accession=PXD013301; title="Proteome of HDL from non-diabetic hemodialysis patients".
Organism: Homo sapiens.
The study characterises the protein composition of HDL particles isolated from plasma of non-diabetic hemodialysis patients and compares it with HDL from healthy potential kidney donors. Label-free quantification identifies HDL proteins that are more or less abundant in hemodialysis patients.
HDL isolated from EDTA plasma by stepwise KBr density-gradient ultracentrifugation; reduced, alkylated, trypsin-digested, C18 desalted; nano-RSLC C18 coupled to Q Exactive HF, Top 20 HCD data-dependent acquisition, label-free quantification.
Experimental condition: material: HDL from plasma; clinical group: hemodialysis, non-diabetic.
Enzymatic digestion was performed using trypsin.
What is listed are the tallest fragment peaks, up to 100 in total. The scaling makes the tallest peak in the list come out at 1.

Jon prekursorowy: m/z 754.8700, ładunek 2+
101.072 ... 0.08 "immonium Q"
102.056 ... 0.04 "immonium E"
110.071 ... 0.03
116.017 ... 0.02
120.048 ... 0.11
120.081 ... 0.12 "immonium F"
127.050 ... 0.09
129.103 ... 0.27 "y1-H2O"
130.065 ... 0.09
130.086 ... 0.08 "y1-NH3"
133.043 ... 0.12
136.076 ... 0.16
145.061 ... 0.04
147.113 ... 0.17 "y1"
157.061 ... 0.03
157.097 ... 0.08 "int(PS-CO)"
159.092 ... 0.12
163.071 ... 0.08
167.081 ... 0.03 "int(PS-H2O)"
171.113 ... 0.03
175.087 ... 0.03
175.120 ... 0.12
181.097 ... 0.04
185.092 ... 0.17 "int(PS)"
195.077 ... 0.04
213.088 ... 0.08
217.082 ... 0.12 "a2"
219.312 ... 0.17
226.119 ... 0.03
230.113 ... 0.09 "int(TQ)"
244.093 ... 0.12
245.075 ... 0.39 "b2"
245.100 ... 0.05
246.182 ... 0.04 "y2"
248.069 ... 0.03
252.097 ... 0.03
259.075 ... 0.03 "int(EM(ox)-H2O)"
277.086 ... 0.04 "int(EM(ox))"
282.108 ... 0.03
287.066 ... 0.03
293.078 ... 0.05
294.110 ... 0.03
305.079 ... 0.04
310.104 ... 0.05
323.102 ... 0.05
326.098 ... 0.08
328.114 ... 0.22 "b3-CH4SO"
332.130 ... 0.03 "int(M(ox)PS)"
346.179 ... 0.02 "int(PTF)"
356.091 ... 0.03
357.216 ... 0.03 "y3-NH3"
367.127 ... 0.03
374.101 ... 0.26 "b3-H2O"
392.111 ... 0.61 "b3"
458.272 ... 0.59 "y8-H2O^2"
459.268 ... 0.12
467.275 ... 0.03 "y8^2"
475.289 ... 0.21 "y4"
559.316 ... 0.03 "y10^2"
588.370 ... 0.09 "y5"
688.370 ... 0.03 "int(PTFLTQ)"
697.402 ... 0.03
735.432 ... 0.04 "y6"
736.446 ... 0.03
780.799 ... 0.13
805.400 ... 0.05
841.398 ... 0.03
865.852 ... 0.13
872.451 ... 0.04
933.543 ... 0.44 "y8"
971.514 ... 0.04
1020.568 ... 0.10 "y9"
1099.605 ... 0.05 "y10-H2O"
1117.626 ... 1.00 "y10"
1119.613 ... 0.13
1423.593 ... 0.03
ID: DEM(ox)PSPTFLTQVK (0.99)
Error: +1.7 ppm
Backbone bonds with an ion: 9 of 12
Species: Homo sapiens